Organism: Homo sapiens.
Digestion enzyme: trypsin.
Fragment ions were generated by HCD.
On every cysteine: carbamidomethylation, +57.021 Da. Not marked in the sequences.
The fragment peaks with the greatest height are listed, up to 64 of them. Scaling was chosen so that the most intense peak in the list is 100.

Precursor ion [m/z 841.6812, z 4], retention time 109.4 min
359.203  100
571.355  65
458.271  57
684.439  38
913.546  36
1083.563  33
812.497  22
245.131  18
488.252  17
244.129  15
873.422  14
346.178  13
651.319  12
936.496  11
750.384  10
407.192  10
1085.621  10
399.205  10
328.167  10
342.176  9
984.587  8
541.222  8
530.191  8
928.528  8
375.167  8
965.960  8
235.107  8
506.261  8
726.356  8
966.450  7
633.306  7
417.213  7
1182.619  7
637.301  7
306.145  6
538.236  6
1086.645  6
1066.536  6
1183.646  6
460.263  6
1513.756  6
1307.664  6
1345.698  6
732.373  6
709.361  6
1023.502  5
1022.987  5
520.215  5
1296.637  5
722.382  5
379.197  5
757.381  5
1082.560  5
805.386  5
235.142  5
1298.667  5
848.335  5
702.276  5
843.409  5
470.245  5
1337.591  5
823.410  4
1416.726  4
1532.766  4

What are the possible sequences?
MITAAYVPLPTYHNLFPDSM(ox)TATQLLVPSR
ID confidence: very high, 99%

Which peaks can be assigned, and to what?
- 235.107: internal AY
- 244.129: internal TAA
- 245.131: b2
- 306.145: internal AAY
- 328.167: b3-H2O
- 342.176: y3-NH3
- 346.178: b3
- 359.203: y3
- 399.205: b4-H2O
- 407.192: internal TAAY
- 417.213: b4
- 458.271: y4
- 470.245: b5-H2O
- 488.252: b5
- 571.355: y5
- 633.306: b6-H2O
- 651.319: b6
- 684.439: y6
- 709.361: internal PLPTYH
- 726.356: internal PTYHNL
- 732.373: b7-H2O
- 750.384: b7
- 757.381: y14-H2O++
- 812.497: y7
- 913.546: y8
- 984.587: y9
- 1066.536: b19++
- 1085.621: y10
- 1298.667: y23-H2O++
- 1307.664: y23++
- 1513.756: y14-H2O